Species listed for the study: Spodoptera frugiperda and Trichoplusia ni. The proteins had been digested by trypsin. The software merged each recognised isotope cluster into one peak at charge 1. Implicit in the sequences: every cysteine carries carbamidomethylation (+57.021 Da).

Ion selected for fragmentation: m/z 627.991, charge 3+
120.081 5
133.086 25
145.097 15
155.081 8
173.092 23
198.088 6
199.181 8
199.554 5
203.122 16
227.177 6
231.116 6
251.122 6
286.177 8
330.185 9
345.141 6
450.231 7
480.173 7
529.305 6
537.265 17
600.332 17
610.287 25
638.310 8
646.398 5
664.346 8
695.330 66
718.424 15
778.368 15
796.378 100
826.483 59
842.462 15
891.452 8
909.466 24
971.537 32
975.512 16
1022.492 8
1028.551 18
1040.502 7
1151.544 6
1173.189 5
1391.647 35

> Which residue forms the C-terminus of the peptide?
Arginine, i.e. R.

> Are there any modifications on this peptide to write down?
No.

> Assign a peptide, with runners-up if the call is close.
  TAIATAAIEMLTGTSSTSR (99%)

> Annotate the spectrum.
145.10: a2, 155.08: b2-H2O, 173.09: b2, 286.18: b3, 450.23: y4, 529.31: b6, 537.27: y5, 600.33: b7, 638.31: y6, 695.33: y7, 778.37: y8-H2O, 796.38: y8, 842.46: b9, 891.45: y9-H2O, 909.47: y9, 1022.49: y10-H2O, 1040.50: y10, 1151.54: y11-H2O

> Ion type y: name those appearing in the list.
y4, y5, y6, y7, y8, y9 and y10.

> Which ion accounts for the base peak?
The peak at m/z 796.378 belongs to y8, i.e. the last 8 residues (TGTSSTSR), charge 1+.